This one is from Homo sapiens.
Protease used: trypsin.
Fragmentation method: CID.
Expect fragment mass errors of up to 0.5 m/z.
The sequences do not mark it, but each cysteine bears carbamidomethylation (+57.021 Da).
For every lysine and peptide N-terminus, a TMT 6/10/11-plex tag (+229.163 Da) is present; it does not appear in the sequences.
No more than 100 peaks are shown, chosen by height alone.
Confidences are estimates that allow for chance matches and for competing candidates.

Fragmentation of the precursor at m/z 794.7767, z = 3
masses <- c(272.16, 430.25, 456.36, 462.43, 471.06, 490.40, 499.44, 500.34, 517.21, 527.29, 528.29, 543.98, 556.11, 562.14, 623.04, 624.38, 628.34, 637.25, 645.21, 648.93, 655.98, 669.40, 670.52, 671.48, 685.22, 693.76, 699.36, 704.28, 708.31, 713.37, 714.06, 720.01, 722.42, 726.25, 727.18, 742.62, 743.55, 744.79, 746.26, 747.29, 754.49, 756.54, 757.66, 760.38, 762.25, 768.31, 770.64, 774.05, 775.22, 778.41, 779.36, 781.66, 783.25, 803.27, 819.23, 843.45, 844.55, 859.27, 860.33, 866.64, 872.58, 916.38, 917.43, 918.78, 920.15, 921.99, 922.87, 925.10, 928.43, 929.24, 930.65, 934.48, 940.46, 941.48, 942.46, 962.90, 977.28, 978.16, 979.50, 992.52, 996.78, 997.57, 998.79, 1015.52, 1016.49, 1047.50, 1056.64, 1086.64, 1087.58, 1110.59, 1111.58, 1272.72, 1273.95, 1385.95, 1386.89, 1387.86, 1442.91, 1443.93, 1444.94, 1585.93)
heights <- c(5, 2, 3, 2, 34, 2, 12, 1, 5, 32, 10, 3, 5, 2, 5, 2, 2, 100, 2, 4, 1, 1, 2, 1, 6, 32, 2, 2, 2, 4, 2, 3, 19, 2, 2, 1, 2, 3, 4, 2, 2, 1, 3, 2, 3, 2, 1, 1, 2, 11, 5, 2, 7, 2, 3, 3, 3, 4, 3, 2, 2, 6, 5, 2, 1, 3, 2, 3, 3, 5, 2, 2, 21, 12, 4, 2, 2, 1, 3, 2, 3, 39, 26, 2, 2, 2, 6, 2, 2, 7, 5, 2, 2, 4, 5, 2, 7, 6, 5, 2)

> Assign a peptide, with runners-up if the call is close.
LLAPPGPPNWLGPPTQSGTPR [99%]

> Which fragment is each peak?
[(272.16, "y2"), (430.25, "y4"), (517.21, "y5"), (746.26, "y7"), (843.45, "y8"), (940.46, "y9"), (471.06, "y9++"), (997.57, "y10"), (1110.59, "y11"), (648.93, "y12++"), (928.43, "y18++"), (456.36, "b2"), (527.29, "b3"), (778.41, "b6"), (637.25, "b10++"), (1385.95, "b11"), (693.76, "b11++"), (1442.91, "b12"), (722.42, "b12++"), (979.50, "y10-H2O"), (499.44, "y10++ or a3"), (528.29, "b3 isotope"), (747.29, "y7 isotope"), (779.36, "b6 isotope"), (941.48, "y9 isotope"), (1111.58, "y11 isotope"), (1443.93, "b12 isotope")]

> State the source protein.
Isoform 2 of Serine/threonine-protein kinase TAO2 (TAOK2, Q9UL54-2), residues 972 to 992.

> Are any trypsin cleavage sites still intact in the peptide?
No.

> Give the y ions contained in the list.
y2, y4, y5, y7, y8, y9, y10, y11, y12 and y18.

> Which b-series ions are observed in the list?
b2, b3, b6, b10, b11 and b12.